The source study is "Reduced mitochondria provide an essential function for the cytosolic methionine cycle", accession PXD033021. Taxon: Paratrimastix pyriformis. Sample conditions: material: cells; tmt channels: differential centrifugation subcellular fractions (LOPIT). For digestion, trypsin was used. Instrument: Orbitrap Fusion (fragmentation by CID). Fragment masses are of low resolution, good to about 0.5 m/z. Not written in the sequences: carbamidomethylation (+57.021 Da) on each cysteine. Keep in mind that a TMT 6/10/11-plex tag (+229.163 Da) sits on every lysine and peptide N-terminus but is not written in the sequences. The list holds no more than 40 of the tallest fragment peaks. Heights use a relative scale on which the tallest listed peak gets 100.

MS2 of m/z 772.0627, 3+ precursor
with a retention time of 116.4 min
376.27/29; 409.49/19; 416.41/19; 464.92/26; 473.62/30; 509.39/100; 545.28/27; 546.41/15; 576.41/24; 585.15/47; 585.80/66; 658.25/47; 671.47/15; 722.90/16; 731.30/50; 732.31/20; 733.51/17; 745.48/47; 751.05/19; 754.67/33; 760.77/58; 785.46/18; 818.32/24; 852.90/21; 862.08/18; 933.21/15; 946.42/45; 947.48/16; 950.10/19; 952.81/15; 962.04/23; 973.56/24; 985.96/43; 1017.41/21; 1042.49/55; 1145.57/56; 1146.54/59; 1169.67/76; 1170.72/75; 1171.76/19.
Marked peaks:
* 545.28 = y5
* 658.25 = y6
* 745.48 = y7
* 973.56 = y9
* 1169.67 = y11
* 585.80 = y11^2
* 731.30 = b4
* 818.32 = b5
* 946.42 = b6
* 1017.41 = b7
* 509.39 = b7^2
* 1145.57 = b8
* 671.47 = b10^2
* 785.46 = b12^2
* 950.10 = b15^2
* 985.96 = b16^2
* 1042.49 = b17^2
* 576.41 = y11-18^2
* 732.31 = b4 iso1
* 947.48 = b6 iso1
Likeliest peptide: EQDESQAQPVDLSLEALGR - 99%
Mods: only the fixed ones; Chemical formula: C94[13C]4H161N26[15N]O37; Monoisotopic mass: 2313.1651 Da; Share of listed intensity explained: 58%; Backbone bonds with an ion: 12 of 18; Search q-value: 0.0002; From protein: DExH-box ATP-dependent RNA helicase DExH11 (PAPYR_3810, A0ABQ8UNQ2); Location: 232-250; Neutral mass: 2313.166 Da; Residues the ladder does not order: E1-E4, P9-V10, D11-L12, G18-R19